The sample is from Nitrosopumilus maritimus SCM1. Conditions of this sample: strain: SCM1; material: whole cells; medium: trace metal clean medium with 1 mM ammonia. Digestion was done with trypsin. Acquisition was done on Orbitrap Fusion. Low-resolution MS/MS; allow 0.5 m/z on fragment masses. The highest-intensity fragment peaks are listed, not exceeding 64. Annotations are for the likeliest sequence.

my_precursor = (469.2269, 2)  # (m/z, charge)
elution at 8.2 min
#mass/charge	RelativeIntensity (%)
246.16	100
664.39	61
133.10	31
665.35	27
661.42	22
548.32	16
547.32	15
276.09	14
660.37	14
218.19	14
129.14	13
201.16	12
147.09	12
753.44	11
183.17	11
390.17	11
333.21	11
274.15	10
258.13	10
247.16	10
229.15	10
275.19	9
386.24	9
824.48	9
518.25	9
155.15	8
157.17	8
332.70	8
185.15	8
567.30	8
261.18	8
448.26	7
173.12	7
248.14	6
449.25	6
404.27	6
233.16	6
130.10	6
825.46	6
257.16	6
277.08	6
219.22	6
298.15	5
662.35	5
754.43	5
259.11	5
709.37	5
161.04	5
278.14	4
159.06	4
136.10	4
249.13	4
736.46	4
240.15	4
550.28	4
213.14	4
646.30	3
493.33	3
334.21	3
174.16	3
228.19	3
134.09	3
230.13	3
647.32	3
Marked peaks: y1-H2O = 129.14 | a1 = 133.10 | Y immonium = 136.10 | y1 = 147.09 | a2 = 246.16 | y2-NH3 = 258.13 | b2 = 274.15 | y5(2+) = 332.70 | y3-H2O = 386.24 | y3 = 404.27 | y4-NH3 = 550.28 | y4 = 567.30 | y5 = 664.39 | y5 isotope = 665.35
Proposed sequence: C[Carbamidomethyl]LPYEQK, probability 0.99
PTMs: carbamidomethylation on C1; Chemical formula: C41H64N10O13S; Monoisotopic mass: 936.4375 Da; Explained intensity: 45%; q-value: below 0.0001; Protein: 2-isopropylmalate synthase (Nmar_1070, A9A4I8); Protein positions: 241-247; Taxon: Nitrosopumilus maritimus; Precursor neutral mass: 936.439 Da